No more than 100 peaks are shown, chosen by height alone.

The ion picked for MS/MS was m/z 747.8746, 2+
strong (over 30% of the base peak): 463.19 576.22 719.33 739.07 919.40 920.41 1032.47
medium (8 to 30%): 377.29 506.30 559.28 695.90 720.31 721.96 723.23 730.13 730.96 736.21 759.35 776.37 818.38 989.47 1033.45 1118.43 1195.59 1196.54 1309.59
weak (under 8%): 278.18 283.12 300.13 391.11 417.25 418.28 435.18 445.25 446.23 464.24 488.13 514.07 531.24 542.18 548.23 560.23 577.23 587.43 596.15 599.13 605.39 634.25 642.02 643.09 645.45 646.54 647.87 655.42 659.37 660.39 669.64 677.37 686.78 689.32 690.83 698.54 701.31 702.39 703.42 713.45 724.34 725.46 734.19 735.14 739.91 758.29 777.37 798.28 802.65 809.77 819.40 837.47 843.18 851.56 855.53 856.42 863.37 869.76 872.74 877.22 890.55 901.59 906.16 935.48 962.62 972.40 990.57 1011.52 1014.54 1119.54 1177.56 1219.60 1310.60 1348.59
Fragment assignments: 283.12 = b3-NH3, 300.13 = b3, 377.29 = y3, 435.18 = a4, 446.23 = b4-NH3, 463.19 = b4, 464.24 = b4 isotope, 506.30 = y4, 548.23 = a5, 559.28 = b5-NH3, 560.23 = b5-NH3 isotope, 576.22 = b5, 577.23 = b5 isotope, 605.39 = y5, 659.37 = b6-H2O, 677.37 = b6, 701.31 = y6-H2O, 702.39 = y6-NH3, 719.33 = y6, 720.31 = y6 isotope, 739.07 = p-H2O++, 758.29 = b7-H2O, 759.35 = b7-NH3, 776.37 = b7, 777.37 = b7 isotope, 818.38 = y7, 819.40 = y7 isotope, 890.55 = b8, 919.40 = y8, 920.41 = y8 isotope, 972.40 = b9-NH3, 989.47 = b9, 990.57 = b9 isotope, 1014.54 = y9-H2O, 1032.47 = y9, 1033.45 = y9 isotope, 1118.43 = b10, 1119.54 = b10 isotope, 1177.56 = y10-H2O, 1195.59 = y10, 1196.54 = y10 isotope, 1219.60 = b11, 1309.59 = y11, 1310.60 = y11 isotope, 1348.59 = b12
Best candidate: NANYITVNVETEK - 0.99
Elemental formula: C64H103N17O24
Calculated monoisotopic mass: 1493.7362 Da
Intensity explained: 74%

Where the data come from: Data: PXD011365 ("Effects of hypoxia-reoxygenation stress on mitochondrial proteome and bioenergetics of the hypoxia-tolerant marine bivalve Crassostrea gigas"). The specimen is from Magallana gigas. enzyme=trypsin. Fragment tolerance: 0.5 m/z.